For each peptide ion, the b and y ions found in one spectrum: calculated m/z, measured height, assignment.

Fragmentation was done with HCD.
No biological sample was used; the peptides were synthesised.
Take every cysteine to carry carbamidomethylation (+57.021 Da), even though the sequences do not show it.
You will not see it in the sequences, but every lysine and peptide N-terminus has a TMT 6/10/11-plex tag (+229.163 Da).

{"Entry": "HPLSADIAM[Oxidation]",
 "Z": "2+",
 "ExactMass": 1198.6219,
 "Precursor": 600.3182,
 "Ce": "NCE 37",
 "peaks": [[166.0532,56.0,"y1"],[237.0903,37.0,"y2"],[332.7026,12.0,"b4++"],[367.2291,73.0,"b1"],[425.7346,64.0,"b6++"],[464.2819,4.0,"b2"],[577.3660,15.0,"b3"],[664.3979,7.0,"b4"],[735.4351,7.0,"b5"],[850.4620,100.0,"b6"],[963.5461,11.0,"b7"],[1034.5833,6.0,"b8"]]}

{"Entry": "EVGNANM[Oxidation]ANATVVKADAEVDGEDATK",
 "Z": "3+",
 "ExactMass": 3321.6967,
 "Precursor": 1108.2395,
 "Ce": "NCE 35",
 "peaks": [[359.2128,55.2,"b1"],[376.2757,48.3,"y1"],[458.2812,34.5,"b2"],[477.3234,20.7,"y2"],[515.3027,13.8,"b3"],[548.3605,82.8,"y3"],[629.3456,24.1,"b4"],[663.3875,17.2,"y4"],[700.3827,27.6,"b5"],[792.4301,6.9,"y5"],[814.4257,27.6,"b6"],[849.4515,100.0,"y6"],[903.9779,20.7,"y13++"],[937.5139,13.8,"b14++"],[953.5121,17.2,"y14++"],[961.4611,10.3,"b7"],[964.4785,31.0,"y7"],[973.0325,6.9,"b15++"],[1003.0463,13.8,"y15++"],[1030.5460,31.0,"b16++"],[1032.4982,10.3,"b8"],[1053.5702,10.3,"y16++"],[1063.5469,55.2,"y8"],[1089.0887,3.4,"y17++"],[1130.5858,6.9,"b18++"],[1146.1102,13.8,"y18++"],[1180.1200,6.9,"b19++"],[1181.6288,13.8,"y19++"],[1192.5895,10.3,"y9"],[1237.6335,17.2,"b20++"],[1263.6266,55.2,"y10"],[1378.6536,20.7,"y11"],[1449.6907,20.7,"y12"]]}

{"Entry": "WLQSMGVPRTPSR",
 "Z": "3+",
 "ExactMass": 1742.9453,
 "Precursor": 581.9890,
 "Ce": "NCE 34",
 "peaks": [[175.1190,100.0,"y1"],[357.2063,33.8,"y6++"],[359.2037,24.6,"y3"],[406.7405,3.1,"y7++"],[416.2495,38.5,"b1"],[435.2512,6.2,"y8++"],[460.2514,23.1,"y4"],[500.7715,9.2,"y9++"],[529.3336,43.1,"b2"],[544.2875,13.8,"y10++"],[608.3168,29.2,"y11++"],[642.8578,16.9,"b9++"],[657.3922,38.5,"b3"],[664.8588,72.3,"y12++"],[693.3817,9.2,"b10++"],[713.4053,15.4,"y6"],[744.4242,49.2,"b4"],[785.4241,67.7,"b12++"],[875.4647,9.2,"b5"],[932.4861,73.8,"b6"],[1031.5546,18.5,"b7"]]}

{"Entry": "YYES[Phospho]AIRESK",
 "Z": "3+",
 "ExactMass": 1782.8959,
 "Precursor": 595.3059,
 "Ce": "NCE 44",
 "peaks": [[374.7294,13.0,"y4++"],[376.2757,74.0,"y1"],[393.2336,100.0,"b1"],[463.3078,83.0,"y2"],[466.7899,7.0,"y6++"],[556.2969,57.0,"b2"],[592.3503,72.0,"y3"],[685.3395,33.0,"b3"]]}

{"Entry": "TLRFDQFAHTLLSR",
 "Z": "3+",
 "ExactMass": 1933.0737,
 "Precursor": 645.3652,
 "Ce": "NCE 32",
 "peaks": [[175.1190,19.0,"y1"],[262.1510,2.0,"y2"],[300.7052,6.0,"b3++"],[363.7165,5.0,"y6++"],[375.2350,2.0,"y3"],[431.7528,100.0,"b5++"],[488.3191,5.0,"y4"],[495.7821,6.0,"b6++"],[536.7985,2.0,"y9++"],[569.3163,5.0,"b7++"],[589.3668,11.0,"y5"],[604.8349,10.0,"b8++"],[673.3644,8.0,"b9++"],[723.8882,6.0,"b10++"],[726.4257,8.0,"y6"],[780.4302,3.0,"b11++"],[797.4628,4.0,"y7"],[802.4388,2.0,"y13++"],[836.9722,2.0,"b12++"],[862.4984,3.0,"b5"],[880.4883,4.0,"b13++"],[944.5312,3.0,"y8"],[1072.5898,20.0,"y9"]]}

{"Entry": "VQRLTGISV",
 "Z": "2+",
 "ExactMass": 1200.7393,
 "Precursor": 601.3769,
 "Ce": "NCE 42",
 "peaks": [[118.0863,30.3,"y1"],[205.1183,100.0,"y2"],[318.2024,3.4,"y3"],[329.2386,54.0,"b1"],[363.7448,4.5,"b4++"],[414.2687,13.5,"b5++"],[442.7794,76.4,"b6++"],[457.2972,37.1,"b2"],[499.3214,36.0,"b7++"],[542.8375,42.7,"b8++"],[613.3983,7.9,"b3"],[745.4567,10.1,"y7"],[827.5300,3.4,"b5"],[873.5153,29.2,"y8"],[884.5515,28.1,"b6"],[997.6356,4.5,"b7"]]}

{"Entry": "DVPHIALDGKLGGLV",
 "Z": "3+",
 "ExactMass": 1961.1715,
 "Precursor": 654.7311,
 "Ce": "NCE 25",
 "peaks": [[339.6923,83.8,"b4++"],[345.1971,5.4,"b1"],[396.2343,71.6,"b5++"],[431.7528,100.0,"b6++"],[444.2656,6.8,"b2"],[458.2973,8.1,"y5"],[488.2949,43.2,"b7++"],[541.3184,4.1,"b3"],[545.8083,79.7,"b8++"],[574.3191,5.4,"b9++"],[586.3660,9.5,"y10++"],[642.9081,10.8,"y11++"],[678.3773,25.7,"b4"],[752.9481,20.3,"b10++"],[791.4613,6.8,"b5"],[809.4901,8.1,"b11++"],[815.5552,5.4,"y6"],[872.5767,29.7,"y7"],[987.6036,33.8,"y8"],[1100.6876,24.3,"y9"],[1171.7247,32.4,"y10"]]}

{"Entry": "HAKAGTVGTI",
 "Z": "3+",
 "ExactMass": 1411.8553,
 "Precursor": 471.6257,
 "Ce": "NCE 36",
 "peaks": [[132.1019,27.0,"y1"],[233.1496,16.0,"y2"],[290.1711,2.0,"y3"],[367.2291,8.0,"b1"],[398.2657,12.0,"b3++"],[433.7843,10.0,"b4++"],[438.2662,3.0,"b2"],[512.8188,100.0,"b6++"],[562.3530,39.0,"b7++"],[590.8638,77.0,"b8++"],[641.3876,14.0,"b9++"]]}